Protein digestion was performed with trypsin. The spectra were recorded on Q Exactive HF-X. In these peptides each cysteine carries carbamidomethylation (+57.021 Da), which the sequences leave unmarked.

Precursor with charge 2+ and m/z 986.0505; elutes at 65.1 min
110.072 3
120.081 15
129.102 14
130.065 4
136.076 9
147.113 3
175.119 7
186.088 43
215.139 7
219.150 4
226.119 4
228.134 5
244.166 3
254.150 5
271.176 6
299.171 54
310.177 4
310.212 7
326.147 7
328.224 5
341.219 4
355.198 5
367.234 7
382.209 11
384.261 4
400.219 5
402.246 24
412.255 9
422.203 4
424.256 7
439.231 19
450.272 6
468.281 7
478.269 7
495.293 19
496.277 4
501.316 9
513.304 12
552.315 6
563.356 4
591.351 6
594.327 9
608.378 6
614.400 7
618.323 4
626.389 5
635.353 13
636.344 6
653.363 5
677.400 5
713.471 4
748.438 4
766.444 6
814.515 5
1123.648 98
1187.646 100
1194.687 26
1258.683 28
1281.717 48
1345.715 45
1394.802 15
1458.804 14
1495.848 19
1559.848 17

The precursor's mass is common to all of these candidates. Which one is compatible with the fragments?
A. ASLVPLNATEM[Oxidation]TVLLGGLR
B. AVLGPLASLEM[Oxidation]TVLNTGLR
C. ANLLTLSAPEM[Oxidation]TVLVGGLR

Result: C, ANLLTLSAPEM[Oxidation]TVLVGGLR. Matched b and y ions stand at 4 for A, 2 for B and 17 for C.

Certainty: very strong, 99%
Peak labels:
ion	m/z
y1	175.119
b2	186.088
internal LT	215.139
internal NL	228.134
a3	271.176
b3	299.171
internal LLT-H2O	310.212
internal LLT	328.224
internal NLL	341.219
a4	384.261
y4	402.246
b4	412.255
b5-H2O	495.293
b5-NH3	496.277
y5	501.316
b5	513.304
y11^2+	594.327
b6-H2O	608.378
y6	614.400
b6	626.389
y7	713.471
b8-H2O	766.444
y8	814.515
y11-CH4SO	1123.648
y11	1187.646
y12-CH4SO	1194.687
y12	1258.683
y13-CH4SO	1281.717
y13	1345.715
y14-CH4SO	1394.802
y14	1458.804
y15-CH4SO	1495.848
y15	1559.848